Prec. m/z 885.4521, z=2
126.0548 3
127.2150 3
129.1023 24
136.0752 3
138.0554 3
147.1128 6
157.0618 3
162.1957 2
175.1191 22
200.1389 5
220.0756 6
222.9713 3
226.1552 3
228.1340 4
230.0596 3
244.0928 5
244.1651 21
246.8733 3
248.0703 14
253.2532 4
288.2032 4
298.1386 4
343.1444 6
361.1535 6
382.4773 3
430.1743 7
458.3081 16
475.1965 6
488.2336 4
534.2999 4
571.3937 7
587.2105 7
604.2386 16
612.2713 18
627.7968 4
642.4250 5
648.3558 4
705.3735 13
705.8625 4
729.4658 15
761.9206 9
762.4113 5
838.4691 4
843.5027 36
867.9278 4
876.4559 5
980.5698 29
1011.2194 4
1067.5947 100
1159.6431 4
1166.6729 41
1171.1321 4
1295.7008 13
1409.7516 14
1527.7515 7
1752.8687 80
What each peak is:
1067.5947	y10
1166.6729	y11
843.5027	y8
980.5698	y9
175.1191	y1
458.3081	y4
604.2386	b5
729.4658	y7
1409.7516	y13
248.0703	b2
1295.7008	y12
705.3735	y13(2+)
761.9206	y14(2+)
571.3937	y5
587.2105	b5-NH3
361.1535	b3
220.0756	a2
475.1965	b4
343.1444	b3-H2O
200.1389	int LN-CO
244.0928	int NE
642.4250	y6
876.4559	precursor-H2O(2+)
534.2999	y10(2+)
288.2032	y2
648.3558	y12(2+)
228.1340	int LN
230.0596	b2-H2O
Interpretation: C(+57.02)SLNEVSHNSAIGLIR - secure, 99%
Molecular formula: C73H124N24O25S | Theoretical neutral mass: 1768.8890 Da | Mass error: +0.4 ppm | Share of listed intensity explained: 64% | Cleavages seen: 13 of 15 | Protein match: Ribonuclease (NEMVEDRAFT_v1g210941, A7SEB2) | Species: Nematostella vectensis | Precursor neutral mass: 1768.890 Da

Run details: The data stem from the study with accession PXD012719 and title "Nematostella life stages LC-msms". Taxon: Nematostella vectensis. Proteolysis was carried out with trypsin. Instrument of acquisition: Q Exactive. Fragment peaks have been charge-reduced to 1+ wherever their charge could be determined.